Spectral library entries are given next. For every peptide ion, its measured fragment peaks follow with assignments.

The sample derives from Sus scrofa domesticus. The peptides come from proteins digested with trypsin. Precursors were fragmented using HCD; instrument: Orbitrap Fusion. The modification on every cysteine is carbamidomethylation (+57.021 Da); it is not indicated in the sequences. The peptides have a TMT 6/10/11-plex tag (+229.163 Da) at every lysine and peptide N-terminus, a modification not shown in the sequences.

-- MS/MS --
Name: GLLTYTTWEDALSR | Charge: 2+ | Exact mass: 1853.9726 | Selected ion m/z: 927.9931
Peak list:
120.08, 24.3
136.08, 24.0 [imm Y]
159.09, 11.4 [imm W]
173.49, 56.9
175.12, 16.5 [y1]
188.16, 5.1
207.11, 12.1
228.13, 6.2
230.17, 73.5 [cleaved tag]
235.11, 7.2
245.12, 6.7 [y2-NH3]
248.18, 11.2
277.12, 9.6
282.11, 6.5
287.19, 19.6 [b1]
300.12, 9.4
315.26, 9.5
343.25, 22.8
369.14, 6.5
372.28, 18.3 [a2]
376.28, 27.2
400.28, 29.8 [b2]
408.15, 5.6
426.16, 11.2
433.30, 43.5
446.27, 48.2 [y4]
456.34, 14.0
456.80, 9.1
505.32, 6.6
513.36, 20.7 [b3]
532.37, 11.6
543.24, 6.1
561.30, 10.9 [y5]
570.38, 32.1
594.01, 6.5
614.41, 16.1 [b4]
629.42, 81.8
641.45, 9.3
661.38, 5.3
669.45, 37.4
725.40, 7.2
740.49, 100.0
743.46, 19.5
759.46, 5.2 [b5-H2O]
767.08, 5.2
767.42, 10.1
777.47, 11.1 [b5]
839.47, 5.5
854.49, 7.5
871.52, 9.3
878.52, 11.1 [b6]
891.02, 5.2
905.98, 8.9
918.99, 11.8 [prec-H2O^2]
961.55, 7.0 [b7-H2O]
979.56, 9.7 [b7]
1039.60, 6.7
1078.51, 5.7 [y9]
1183.65, 16.5
1282.71, 5.4
1283.72, 5.7
1342.62, 7.7 [y11]
1409.71, 5.0 [b10]
1410.72, 5.0 [b10 isotope]
ID confidence: 99%

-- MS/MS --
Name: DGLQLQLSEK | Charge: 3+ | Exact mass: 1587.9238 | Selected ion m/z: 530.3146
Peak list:
101.07, 13.5 [imm Q]
102.05, 9.8 [imm E]
110.07, 33.6
120.08, 16.3
136.08, 9.0
158.09, 7.0
173.49, 39.3
173.50, 40.2
175.12, 25.8
183.11, 4.4
196.14, 5.0
197.13, 7.7
201.12, 6.1
214.16, 4.7
230.17, 72.7 [cleaved tag]
242.15, 11.5
247.18, 4.5
248.18, 79.4
259.09, 6.4
270.14, 4.4
284.18, 5.8
315.26, 11.7
322.18, 6.3
338.21, 6.8
340.72, 5.9
343.25, 19.2
345.20, 8.6 [b1]
360.28, 9.8
365.24, 12.5
373.73, 11.2
376.28, 63.0 [y1]
377.24, 6.3
394.27, 4.7
402.22, 26.1 [b2]
459.24, 6.1
459.27, 13.7
461.28, 4.5
471.31, 32.8
473.33, 18.9
487.31, 19.4 [a3]
505.29, 9.6
505.32, 14.5 [y2]
515.30, 59.6 [b3]
532.33, 13.5
544.33, 8.9
567.34, 10.2
572.32, 14.2
584.40, 9.6
588.31, 12.4
592.35, 62.3 [y3]
615.37, 18.2 [a4]
641.38, 4.8
643.36, 100.0 [b4]
652.37, 6.8
669.38, 4.8
678.38, 4.3
695.42, 10.0
705.43, 33.0 [y4]
756.45, 17.0 [b5]
772.40, 13.5
773.47, 6.2
808.50, 4.7
884.50, 11.6 [b6]
901.45, 7.1
ID confidence: 99%

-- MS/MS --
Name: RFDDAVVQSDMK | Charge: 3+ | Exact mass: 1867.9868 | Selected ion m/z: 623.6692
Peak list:
101.07, 5.5 [imm Q]
110.07, 15.6
120.08, 4.8 [imm F]
136.08, 5.3
167.09, 11.9
173.49, 55.8
175.12, 13.8
176.16, 4.5
188.16, 4.8
211.11, 5.4
228.13, 4.4 [int(VQ)]
230.16, 5.4
230.17, 62.8 [cleaved tag]
248.18, 53.0
276.18, 4.5
288.69, 9.2
301.24, 4.3
324.69, 25.1 [b3^2]
329.24, 10.9
343.25, 8.1
346.21, 9.3
376.28, 56.5 [y1]
382.20, 100.0 [b4^2]
410.21, 7.4 [y5-H2O^2]
417.72, 47.3 [b5^2]
453.26, 43.6
466.76, 8.3
467.25, 45.7 [b6^2]
502.79, 9.1
507.32, 52.4 [y2]
511.34, 8.6
516.79, 15.5 [b7^2]
525.80, 4.2
580.82, 10.5 [b8^2]
581.32, 13.4 [b8^2 isotope]
613.36, 6.2
618.00, 6.9 [prec-NH3^3]
630.84, 4.8
631.34, 7.5 [b3-NH3]
642.40, 8.0
648.36, 10.4 [b3]
682.35, 4.2
709.37, 45.8 [y4]
746.37, 9.2 [b4-NH3]
756.44, 13.6
763.39, 28.2 [b4]
769.94, 5.5
817.41, 13.1 [b5-NH3]
819.42, 6.1 [y5-H2O]
820.41, 20.4 [y5-NH3]
834.43, 34.8 [b5]
837.43, 26.4 [y5]
855.50, 7.1
856.00, 13.4
870.53, 4.8
905.50, 28.6 [a6]
917.47, 4.3
927.55, 7.0
933.50, 32.4 [b6]
936.50, 11.6 [y6]
998.59, 9.4
1004.57, 9.0 [a7]
1032.56, 11.2 [b7]
1822.91, 4.2
ID confidence: 99%

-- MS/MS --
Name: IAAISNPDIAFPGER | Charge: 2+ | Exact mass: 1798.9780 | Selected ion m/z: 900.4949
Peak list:
110.07, 12.0
120.08, 10.8 [imm F]
136.08, 7.6
155.08, 3.5 [int(PG)]
159.08, 3.3
173.15, 3.2
173.49, 32.0
173.50, 3.5
175.12, 20.7 [y1]
175.16, 3.3
176.16, 6.9
188.16, 6.9
213.09, 7.6 [int(PD)]
226.12, 3.4
230.16, 3.2
230.17, 100.0 [cleaved tag]
248.18, 27.1
272.16, 5.9 [int(AIS)]
284.12, 5.6 [int(PGE)]
300.16, 3.8 [int(DIA)]
301.21, 6.0
315.26, 23.5 [a1]
343.25, 29.9 [b1]
344.16, 3.1 [y3-NH3]
369.18, 3.1
376.28, 26.5
398.20, 5.0
400.28, 8.6
414.29, 23.4 [b2]
441.21, 16.6 [y4-NH3]
457.33, 4.0 [a3]
458.24, 15.3 [y4]
485.33, 32.7 [b3]
489.36, 4.9
504.28, 5.1
504.33, 3.6
568.31, 3.0
588.28, 3.6 [y5-NH3]
598.41, 18.5 [b4]
605.30, 5.0 [y5]
620.40, 4.4
655.38, 4.0
671.39, 4.4
676.34, 6.7 [y6]
685.44, 10.3 [b5]
736.97, 3.6
742.43, 6.4
781.47, 4.9 [b6-H2O]
789.43, 37.5 [y7]
799.49, 15.1 [b6]
862.48, 3.3
868.01, 3.3
887.44, 5.1
891.99, 3.3 [prec-NH3^2]
892.48, 5.2
914.45, 4.2
1001.51, 11.8 [y9]
1011.57, 16.1 [b8]
1115.54, 3.1 [y10]
1202.58, 13.7 [y11]
1315.67, 5.2 [y12]
1387.71, 3.8
1457.74, 10.3 [y14]
1643.86, 4.2
ID confidence: 99%

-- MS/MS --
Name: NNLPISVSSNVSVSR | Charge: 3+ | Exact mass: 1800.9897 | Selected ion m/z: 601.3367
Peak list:
110.07, 20.0
120.08, 8.6
133.04, 4.6
136.08, 13.2
158.09, 4.9 [y1-NH3]
159.11, 12.5 [int(SV-CO)]
173.49, 6.1
173.50, 10.5
175.12, 25.1 [y1]
183.15, 11.2
187.11, 6.6 [int(SV)]
227.10, 5.8
230.17, 44.7 [cleaved tag]
245.12, 6.2 [y2-NH3]
248.18, 39.1
262.15, 5.9 [y2]
272.18, 6.3
280.17, 21.7 [int(PIS-H2O)]
286.17, 8.8 [int(VSV)]
298.18, 6.4 [int(PIS)]
324.15, 5.0
334.70, 7.7
344.21, 8.2 [b1]
365.24, 12.5
376.28, 31.4
421.26, 5.7
430.26, 7.9 [a2]
435.26, 7.0
448.25, 20.2 [y4]
458.26, 92.9 [b2]
459.31, 7.9
473.33, 13.1
487.27, 15.3
504.33, 4.8
505.79, 6.9
525.27, 7.9
530.28, 30.8
543.34, 27.0 [a3]
547.32, 11.8 [y5]
554.34, 6.7
571.34, 100.0 [b3]
574.34, 10.8
579.30, 6.3
612.82, 9.0
643.36, 10.7
651.38, 9.0
661.36, 12.0 [y6]
668.39, 5.2 [b4]
677.40, 6.5
688.34, 5.9
701.40, 6.8
729.40, 27.9
748.39, 21.4 [y7]
753.48, 5.5 [a5]
781.48, 16.3 [b5]
817.41, 5.1 [y8-H2O]
835.43, 49.4 [y8]
841.50, 4.9
850.50, 20.8 [b6-H2O]
868.51, 11.1 [b6]
913.52, 4.9
932.45, 7.5
934.49, 11.0 [y9]
1021.52, 26.2 [y10]
ID confidence: 99%

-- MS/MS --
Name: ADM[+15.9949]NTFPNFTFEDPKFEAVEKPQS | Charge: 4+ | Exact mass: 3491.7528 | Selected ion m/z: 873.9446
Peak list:
120.08, 5.0
120.08, 61.8 [imm F]
167.08, 7.9
173.49, 61.2
173.50, 24.9
184.11, 7.6 [int(PN-CO)]
212.10, 42.8 [int(PN)]
226.12, 13.3 [int(PQ)]
230.17, 51.5 [cleaved tag]
234.13, 5.5
244.69, 5.0
249.12, 5.3 [int(TF)]
331.16, 18.7 [y3]
335.17, 10.7
339.16, 5.7
348.68, 13.0
359.17, 10.4 [int(FPN)]
366.68, 7.7
376.28, 11.7
380.68, 33.3
389.68, 16.6
415.20, 5.2
416.23, 19.5 [b2]
455.32, 8.6 [int(PK)]
487.31, 12.9 [int(EK)]
563.27, 10.3 [b3]
570.91, 4.9
613.31, 11.8 [b4-CH4SO]
677.31, 12.3 [b4]
680.42, 6.3
686.37, 7.5
688.42, 19.2 [y4]
694.42, 23.5
696.36, 9.7
714.36, 9.3 [b5-CH4SO]
734.34, 8.7
750.37, 8.3 [a5]
760.35, 14.2 [b5-H2O]
778.36, 30.5 [b5]
802.46, 6.5 [y10-NH3^2]
806.98, 7.8
807.47, 4.8
815.99, 4.9
817.46, 11.2 [y5]
822.49, 5.5
833.43, 12.9
843.42, 4.9
851.35, 6.5
859.50, 100.0 [y11^2]
861.43, 14.0 [b6-CH4SO]
890.49, 5.6
897.43, 10.4 [a6]
907.42, 8.8 [b6-H2O]
916.54, 5.5 [y6]
917.01, 9.9 [y12^2]
925.43, 43.4 [b6]
933.52, 6.1
982.54, 6.0
987.56, 7.7 [y7]
1055.07, 6.3 [y14^2]
1055.57, 12.4 [y14^2 isotope]
1105.59, 11.1 [y15^2]
1136.52, 5.8 [b8]
1285.68, 5.6
ID confidence: 99%